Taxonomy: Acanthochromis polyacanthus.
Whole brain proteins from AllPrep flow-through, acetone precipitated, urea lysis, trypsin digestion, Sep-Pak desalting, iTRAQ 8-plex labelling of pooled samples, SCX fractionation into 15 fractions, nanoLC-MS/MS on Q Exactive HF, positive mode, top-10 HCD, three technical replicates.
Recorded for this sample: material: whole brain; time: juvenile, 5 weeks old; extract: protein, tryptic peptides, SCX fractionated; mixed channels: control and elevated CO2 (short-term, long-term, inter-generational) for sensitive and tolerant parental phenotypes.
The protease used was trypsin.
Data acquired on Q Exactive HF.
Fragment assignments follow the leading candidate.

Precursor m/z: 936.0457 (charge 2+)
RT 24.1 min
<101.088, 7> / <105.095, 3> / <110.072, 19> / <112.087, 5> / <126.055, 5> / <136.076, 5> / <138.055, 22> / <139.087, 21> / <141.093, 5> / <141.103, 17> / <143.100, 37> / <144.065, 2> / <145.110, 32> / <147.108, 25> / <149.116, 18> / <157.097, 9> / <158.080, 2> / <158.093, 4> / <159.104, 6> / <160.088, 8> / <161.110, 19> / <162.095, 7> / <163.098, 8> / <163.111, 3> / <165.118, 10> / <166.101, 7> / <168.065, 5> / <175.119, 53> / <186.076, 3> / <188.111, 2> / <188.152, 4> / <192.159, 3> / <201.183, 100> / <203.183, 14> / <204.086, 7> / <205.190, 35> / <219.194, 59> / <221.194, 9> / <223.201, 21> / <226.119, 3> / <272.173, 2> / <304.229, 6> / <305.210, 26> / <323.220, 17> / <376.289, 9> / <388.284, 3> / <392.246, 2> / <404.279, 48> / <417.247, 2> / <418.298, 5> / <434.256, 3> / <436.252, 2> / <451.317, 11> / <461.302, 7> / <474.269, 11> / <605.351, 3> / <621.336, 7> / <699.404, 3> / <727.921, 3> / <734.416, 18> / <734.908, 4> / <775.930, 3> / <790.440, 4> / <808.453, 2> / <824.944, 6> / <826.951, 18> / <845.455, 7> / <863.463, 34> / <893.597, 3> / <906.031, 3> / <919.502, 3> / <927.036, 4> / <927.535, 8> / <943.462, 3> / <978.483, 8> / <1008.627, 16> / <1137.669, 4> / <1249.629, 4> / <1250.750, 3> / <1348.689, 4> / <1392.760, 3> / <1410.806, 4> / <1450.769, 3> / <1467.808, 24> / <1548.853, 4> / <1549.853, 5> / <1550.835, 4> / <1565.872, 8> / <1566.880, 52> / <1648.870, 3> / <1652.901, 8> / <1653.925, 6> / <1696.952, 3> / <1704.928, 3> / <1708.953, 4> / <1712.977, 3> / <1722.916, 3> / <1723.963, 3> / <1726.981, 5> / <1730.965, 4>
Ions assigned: 175.119 [y(1)] | 417.247 [y(3)] | 474.269 [y(4)] | 621.336 [y(5)] | 734.416 [y(6)] | 863.463 [y(7)] | 978.483 [y(8)] | 1410.806 [y(9)] | 1467.808 [y(10)] | 404.279 [b(1)] | 461.302 [b(2)] | 893.597 [b(3)] | 1008.627 [b(4)] | 1137.669 [b(5)] | 1250.750 [b(6)] | 699.404 [b(7)²⁺] | 727.921 [b(8)²⁺] | 1696.952 [b(10)] | 158.093 [y(1)-NH3] | 845.455 [y(7)-H2O] | 1392.760 [y(9)-H2O] | 1450.769 [y(10)-NH3] | 376.289 [a(1)] | 927.036 [parent-H2O²⁺] | 927.535 [parent-NH3²⁺] | 605.351 [internal GK[iTRAQ8plex]D] | 112.087 [imm. R-NH3] | 305.210 [cleaved tag]
Peptide matches:
1. [iTRAQ8plex]-VGK[iTRAQ8plex]DELFGLER [very strong]
Formula: C70[13C]14H139N21[15N]2O24
Precursor error: -0.3 ppm
Explained intensity: 29%
Bonds covered: 9 of 10
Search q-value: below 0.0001
From protein: Fascin (A0A3Q1GQQ5)
Residues: 248-258
Neutral mass: 1870.077 Da